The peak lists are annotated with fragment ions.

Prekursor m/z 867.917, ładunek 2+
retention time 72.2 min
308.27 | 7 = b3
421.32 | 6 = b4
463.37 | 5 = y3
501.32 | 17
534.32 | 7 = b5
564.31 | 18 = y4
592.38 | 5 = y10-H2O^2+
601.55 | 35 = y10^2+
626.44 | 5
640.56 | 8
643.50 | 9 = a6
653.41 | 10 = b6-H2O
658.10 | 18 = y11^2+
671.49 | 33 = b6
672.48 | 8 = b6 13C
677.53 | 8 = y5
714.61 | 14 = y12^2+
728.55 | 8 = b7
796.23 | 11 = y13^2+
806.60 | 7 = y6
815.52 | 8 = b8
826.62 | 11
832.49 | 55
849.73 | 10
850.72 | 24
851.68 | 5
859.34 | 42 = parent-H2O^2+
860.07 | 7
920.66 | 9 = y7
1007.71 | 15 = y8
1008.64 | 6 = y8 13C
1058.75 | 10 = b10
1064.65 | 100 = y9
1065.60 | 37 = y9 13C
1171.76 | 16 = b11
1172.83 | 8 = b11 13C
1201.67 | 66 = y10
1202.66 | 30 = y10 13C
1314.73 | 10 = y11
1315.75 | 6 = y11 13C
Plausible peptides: {"SGYLLHGSNEITC(pam)NR": "70%", "anything else": "30%"}
Neutral mass: 1733.819 Da

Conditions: The material is from Homo sapiens. Sample details: material: carotid atherosclerotic plaque tissue; clinical group: carotid atherosclerosis; method: SDS-PAGE in-gel tryptic digest, label-free LC-MS/MS; fraction: gel band 6. Proteins were digested with trypsin. Dissociation method: CID. The fragment scans are low resolution (about ±0.5 m/z).